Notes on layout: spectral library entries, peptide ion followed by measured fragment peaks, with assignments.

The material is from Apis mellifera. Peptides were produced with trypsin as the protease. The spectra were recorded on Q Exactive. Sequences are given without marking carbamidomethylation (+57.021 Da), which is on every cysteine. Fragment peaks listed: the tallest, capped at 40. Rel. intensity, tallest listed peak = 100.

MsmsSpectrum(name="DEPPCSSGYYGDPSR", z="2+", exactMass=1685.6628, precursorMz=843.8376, mz=[115.087,126.055,129.103,138.055,147.113,172.108,175.119,186.089,199.996,200.019,204.086,217.082,226.119,244.093,283.139,317.219,359.203,412.182,416.249,431.261,433.267,582.250,583.251,673.282,694.313,801.445,825.421,826.433,863.519,879.392,914.394,1001.439,1061.507,1084.396,1088.462,1167.504,1248.490,1276.565,1345.536,1442.583], RelativeIntensity=[8,8,10,10,8,7,10,4,8,22,8,7,10,18,8,8,60,7,22,12,10,12,29,11,7,9,11,25,16,5,10,5,4,36,14,55,8,4,16,100], ion=["","","","","","","y1+","","","","","a2+","","","","","y3+","","","","","","","y12++","y6+","","","","","","y8+","y9+","","","y10+","","y11+","","y12+","y13+"])
Conf.: 0.99

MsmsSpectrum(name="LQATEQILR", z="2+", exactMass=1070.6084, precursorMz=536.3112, mz=[127.087,131.118,136.076,147.113,149.045,155.081,167.056,173.128,175.119,199.108,201.123,208.096,215.138,225.123,242.150,257.160,257.197,261.156,263.138,281.051,288.202,299.061,344.976,359.028,415.036,519.293,529.345,562.282,605.340,614.360,658.391,675.364,759.435,812.455,830.472,844.386,859.436,940.521,941.501,958.525], RelativeIntensity=[9,16,10,7,16,13,7,7,29,6,5,5,5,10,14,7,18,5,5,25,6,77,11,11,29,5,11,5,15,6,8,6,26,6,100,5,6,8,18,7], ion=["","","","","","","","","y1+","","","","","b2-NH3+","b2+","","","","","","y2+","","","","","","y4+","","","","y5+","","y6+","y7-H2O+","y7+","","","y8-H2O+","y8-NH3+","y8+"])
Conf.: 0.99

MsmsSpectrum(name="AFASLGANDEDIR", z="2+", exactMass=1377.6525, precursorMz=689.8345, mz=[110.072,120.081,129.102,130.087,136.076,147.113,173.092,175.119,185.091,187.145,191.119,201.123,204.135,215.139,219.112,221.129,228.134,242.152,249.159,262.140,265.120,270.107,277.155,288.202,293.114,302.132,305.182,515.319,532.280,644.324,668.095,707.441,786.430,861.436,889.401,901.454,1002.494,1089.518,1101.541,1160.537], RelativeIntensity=[10,55,43,18,99,30,11,40,8,8,43,10,9,12,45,26,8,10,83,9,8,8,54,46,10,9,31,100,8,15,8,12,18,22,93,60,17,37,27,15], ion=["","Imm-F","","","","","","y1+","","","a2+","","","","b2+","","","int. LGA","","","","","","y2+","","","","","y4+","","","","","","y8+","","y9+","y10+","","y11+"])
Conf.: 0.99

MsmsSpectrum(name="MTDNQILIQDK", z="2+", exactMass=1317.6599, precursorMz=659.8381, mz=[129.102,130.086,136.076,147.112,153.065,160.079,170.092,175.118,200.761,205.100,218.095,226.083,226.119,227.177,233.096,242.150,244.092,262.139,328.161,338.181,358.137,372.186,373.172,374.102,390.197,453.210,503.282,573.198,582.251,616.368,617.352,643.326,681.318,729.449,764.354,879.380,990.419,991.408,1007.439,1086.578], RelativeIntensity=[23,10,8,17,11,33,31,20,16,17,16,7,8,7,9,8,13,18,9,100,9,22,31,7,24,9,40,8,14,42,15,10,15,26,25,40,13,9,20,12], ion=["y1-H2O+","y1-NH3+","","y1+","","","","","","a2+","","","","","b2+","","","y2+","","","int. DNQ","y3-H2O+","y3-NH3+","","y3+","","y4+","b5-NH3+","","y5+","","","","y6+","","","","","","y9+"])
Conf.: 0.99